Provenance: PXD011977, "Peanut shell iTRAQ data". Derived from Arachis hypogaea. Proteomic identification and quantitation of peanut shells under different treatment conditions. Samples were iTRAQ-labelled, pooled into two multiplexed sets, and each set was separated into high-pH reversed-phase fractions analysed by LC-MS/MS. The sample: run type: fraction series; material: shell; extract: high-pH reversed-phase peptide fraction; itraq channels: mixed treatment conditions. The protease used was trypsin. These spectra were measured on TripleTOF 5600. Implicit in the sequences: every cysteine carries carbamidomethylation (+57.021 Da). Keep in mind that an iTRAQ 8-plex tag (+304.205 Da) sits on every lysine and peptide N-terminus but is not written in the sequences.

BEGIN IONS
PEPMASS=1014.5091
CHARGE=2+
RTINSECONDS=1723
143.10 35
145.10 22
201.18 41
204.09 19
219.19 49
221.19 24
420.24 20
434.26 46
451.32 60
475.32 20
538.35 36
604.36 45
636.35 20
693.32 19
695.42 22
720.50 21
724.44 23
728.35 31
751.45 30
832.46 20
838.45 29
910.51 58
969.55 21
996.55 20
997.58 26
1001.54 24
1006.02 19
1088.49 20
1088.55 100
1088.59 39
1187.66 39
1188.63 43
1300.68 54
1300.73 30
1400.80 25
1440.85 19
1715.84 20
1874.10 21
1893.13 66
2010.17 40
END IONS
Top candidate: EVAVEGSWDNWK 90%
PTMs: only the fixed ones
Calculated monoisotopic mass: 2027.0574 Da
Precursor mass error: -26.5 ppm
Intensity explained: 17%
Backbone bonds with an ion: 5 of 11
Neutral mass: 2027.004 Da
Interpreted peaks:
434.26,b1
451.32,y1
604.36,b3
751.45,y3
832.46,b5
1006.02,precursor-NH3 2+